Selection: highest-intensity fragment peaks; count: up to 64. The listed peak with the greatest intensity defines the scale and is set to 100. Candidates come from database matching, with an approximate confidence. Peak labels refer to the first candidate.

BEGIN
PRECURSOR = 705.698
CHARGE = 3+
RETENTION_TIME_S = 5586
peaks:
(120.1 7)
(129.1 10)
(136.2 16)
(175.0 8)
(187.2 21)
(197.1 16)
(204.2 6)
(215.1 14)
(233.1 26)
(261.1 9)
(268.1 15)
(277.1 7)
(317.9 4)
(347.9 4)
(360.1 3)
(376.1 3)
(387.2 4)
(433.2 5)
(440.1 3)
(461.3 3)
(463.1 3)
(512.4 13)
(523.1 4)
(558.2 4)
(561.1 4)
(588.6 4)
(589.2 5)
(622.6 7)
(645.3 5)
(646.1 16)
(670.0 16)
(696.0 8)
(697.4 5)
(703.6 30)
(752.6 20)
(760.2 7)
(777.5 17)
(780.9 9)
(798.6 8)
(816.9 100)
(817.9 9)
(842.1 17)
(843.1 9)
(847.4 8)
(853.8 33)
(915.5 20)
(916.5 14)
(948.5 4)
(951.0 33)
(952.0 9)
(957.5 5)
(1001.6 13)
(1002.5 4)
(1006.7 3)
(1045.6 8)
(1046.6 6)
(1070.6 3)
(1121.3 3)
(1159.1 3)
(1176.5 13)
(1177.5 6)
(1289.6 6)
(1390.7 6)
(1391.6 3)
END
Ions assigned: 120.1 is F immonium | 129.1 is y1-H2O | 136.2 is Y immonium | 187.2 is a2 or y2-NH3 | 197.1 is b2-H2O | 204.2 is y2 | 215.1 is b2 | 268.1 is b3-H2O | 523.1 is y9++ | 589.2 is y5 | 645.3 is y11++ | 696.0 is y12++ | 777.5 is y13++ | 842.1 is y14++ or b14++ | 915.5 is y15++ | 951.0 is y16++ | 1001.6 is y17++ | 1045.6 is y9 | 1046.6 is y9 iso1 | 1070.6 is b9 | 1176.5 is y10 | 1177.5 is y10 iso1 | 1289.6 is y11 | 1390.7 is y12 | 1391.6 is y12 iso1
Candidate sequences:
  LTAFEYTIMETLIRNN(deam)GK | 0.75
  LTAFEYTIMETLIRN(deam)NGK | 0.25

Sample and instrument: The proteins were cleaved with trypsin. The instrument was Orbitrap Fusion, and the fragmentation method was HCD. The fragment scans are low resolution (about ±0.5 m/z).